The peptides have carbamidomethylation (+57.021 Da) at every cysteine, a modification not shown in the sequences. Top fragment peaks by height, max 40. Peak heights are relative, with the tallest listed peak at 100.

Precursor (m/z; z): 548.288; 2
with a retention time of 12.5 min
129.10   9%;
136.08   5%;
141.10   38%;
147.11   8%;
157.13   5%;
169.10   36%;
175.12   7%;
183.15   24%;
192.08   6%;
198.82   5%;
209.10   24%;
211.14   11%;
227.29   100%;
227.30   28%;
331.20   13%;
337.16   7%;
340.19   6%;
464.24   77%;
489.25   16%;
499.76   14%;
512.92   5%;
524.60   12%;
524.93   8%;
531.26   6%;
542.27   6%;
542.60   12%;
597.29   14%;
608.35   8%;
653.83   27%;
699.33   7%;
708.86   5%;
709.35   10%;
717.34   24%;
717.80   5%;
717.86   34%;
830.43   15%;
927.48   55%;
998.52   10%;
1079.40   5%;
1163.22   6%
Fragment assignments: y1-H2O = 129.10, a2 = 141.10, y1 = 147.11, b2 = 169.10, internal PI-CO = 183.15, internal PI = 211.14, y3 = 331.20, internal PIE = 340.19, y8^2 = 464.24, y9^2 = 499.76, internal PIEQE = 597.29, y6-H2O = 699.33, y6 = 717.34, y7 = 830.43, y8 = 927.48, y9 = 998.52
Top hit: PAPIEQEPSK
ID confidence: confident
Modifications: none
Molecular formula: C48H78N12O17
Bond coverage: 6 of 9
Species: Homo sapiens
Residues whose order the peaks leave open: E5-E7, P8-S9

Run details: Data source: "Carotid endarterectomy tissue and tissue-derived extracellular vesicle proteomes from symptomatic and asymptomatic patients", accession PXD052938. Sample species: Homo sapiens. The proteins underwent trypsin digestion. Precursors were fragmented using HCD; instrument: Orbitrap Exploris 480.